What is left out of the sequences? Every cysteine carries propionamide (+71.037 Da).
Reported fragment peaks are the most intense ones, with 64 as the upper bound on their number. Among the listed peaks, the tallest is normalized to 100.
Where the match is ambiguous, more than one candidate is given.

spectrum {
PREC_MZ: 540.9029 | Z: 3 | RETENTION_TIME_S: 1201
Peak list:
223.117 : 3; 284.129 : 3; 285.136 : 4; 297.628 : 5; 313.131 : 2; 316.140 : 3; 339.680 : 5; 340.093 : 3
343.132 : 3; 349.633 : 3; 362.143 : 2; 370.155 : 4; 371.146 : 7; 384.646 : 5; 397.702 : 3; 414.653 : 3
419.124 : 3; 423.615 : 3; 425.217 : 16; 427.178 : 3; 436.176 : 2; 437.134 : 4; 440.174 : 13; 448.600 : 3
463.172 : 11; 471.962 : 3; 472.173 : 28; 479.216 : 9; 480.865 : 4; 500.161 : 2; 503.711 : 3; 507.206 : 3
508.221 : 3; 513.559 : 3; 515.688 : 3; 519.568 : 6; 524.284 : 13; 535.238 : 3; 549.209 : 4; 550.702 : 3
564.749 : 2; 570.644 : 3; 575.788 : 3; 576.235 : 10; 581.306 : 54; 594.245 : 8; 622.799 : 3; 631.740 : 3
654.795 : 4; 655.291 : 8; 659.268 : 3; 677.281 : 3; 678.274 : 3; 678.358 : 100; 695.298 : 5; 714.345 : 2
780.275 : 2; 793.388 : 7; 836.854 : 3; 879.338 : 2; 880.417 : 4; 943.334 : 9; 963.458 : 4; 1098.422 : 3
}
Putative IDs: {"(+27.99)-YHGHSMSDPGVSYR": 0.30, "YHGHS(+27.99)MSDPGVSYR": 0.05}
Neutral mass: 1619.687 Da
Marked peaks for the first candidate: 339.680 y_6^2, 362.143 b_6-H2O^2, 371.146 b_6^2, 414.653 b_7^2, 425.217 y_3, 463.172 b_8-H2O^2, 472.173 b_8^2, 524.284 y_4, 549.209 b_10^2, 581.306 y_5, 678.358 y_6, 793.388 y_7, 880.417 y_8, 943.334 b_8

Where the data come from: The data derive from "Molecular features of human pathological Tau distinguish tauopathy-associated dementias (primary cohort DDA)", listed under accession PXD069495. The origin of the sample is Homo sapiens. Protein digestion was performed with trypsin. For these measurements the instrument was timsTOF Pro.